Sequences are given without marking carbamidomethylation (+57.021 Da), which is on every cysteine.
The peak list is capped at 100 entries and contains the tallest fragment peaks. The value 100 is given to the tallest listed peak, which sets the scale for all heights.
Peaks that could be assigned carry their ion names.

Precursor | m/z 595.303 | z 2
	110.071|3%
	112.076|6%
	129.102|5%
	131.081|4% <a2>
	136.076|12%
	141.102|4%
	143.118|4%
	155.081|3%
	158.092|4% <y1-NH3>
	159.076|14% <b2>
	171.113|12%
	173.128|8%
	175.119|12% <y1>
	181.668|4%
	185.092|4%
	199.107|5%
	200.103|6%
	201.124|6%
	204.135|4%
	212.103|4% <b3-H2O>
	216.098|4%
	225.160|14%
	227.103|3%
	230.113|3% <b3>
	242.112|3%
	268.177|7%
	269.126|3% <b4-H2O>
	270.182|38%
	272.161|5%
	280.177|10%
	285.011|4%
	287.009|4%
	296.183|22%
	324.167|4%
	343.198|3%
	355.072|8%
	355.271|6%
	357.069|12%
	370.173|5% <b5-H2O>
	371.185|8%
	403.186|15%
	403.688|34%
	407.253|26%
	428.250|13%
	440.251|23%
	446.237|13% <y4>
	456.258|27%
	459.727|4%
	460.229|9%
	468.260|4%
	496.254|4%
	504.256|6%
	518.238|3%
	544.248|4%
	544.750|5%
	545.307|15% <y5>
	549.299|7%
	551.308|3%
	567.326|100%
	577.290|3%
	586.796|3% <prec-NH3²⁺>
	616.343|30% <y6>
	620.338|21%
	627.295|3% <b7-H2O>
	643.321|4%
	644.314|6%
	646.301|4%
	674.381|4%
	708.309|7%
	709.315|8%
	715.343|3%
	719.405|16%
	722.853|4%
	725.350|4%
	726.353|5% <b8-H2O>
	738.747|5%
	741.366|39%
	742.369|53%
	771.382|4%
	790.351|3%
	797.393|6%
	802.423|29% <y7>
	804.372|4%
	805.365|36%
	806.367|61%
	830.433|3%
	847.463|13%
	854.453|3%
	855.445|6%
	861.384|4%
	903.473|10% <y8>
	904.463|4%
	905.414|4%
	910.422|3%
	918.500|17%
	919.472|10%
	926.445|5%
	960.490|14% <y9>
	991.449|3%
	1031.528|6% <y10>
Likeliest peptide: TGAGTWAVSSPR (prob. 99%)
Monoisotopic mass: 1188.5887 Da
Explained intensity: 17%
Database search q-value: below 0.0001
Protein match: Uncharacterized protein Rv2567 (Rv2567, P9WL97)
Protein positions: 529-540
Species: Mycobacterium tuberculosis
Precursor neutral mass: 1188.591 Da
Probably co-isolated: LGVLPGM[+15.9949]GGSQR (2+), giving b2 171.113, b3 270.182, y5 504.256, y7 708.309, y8 805.365

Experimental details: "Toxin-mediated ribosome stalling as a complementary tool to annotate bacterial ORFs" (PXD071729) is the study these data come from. The biological source of the sample is Mycobacterium tuberculosis H37Rv. The digestion used trypsin. MS instrument: Orbitrap Eclipse.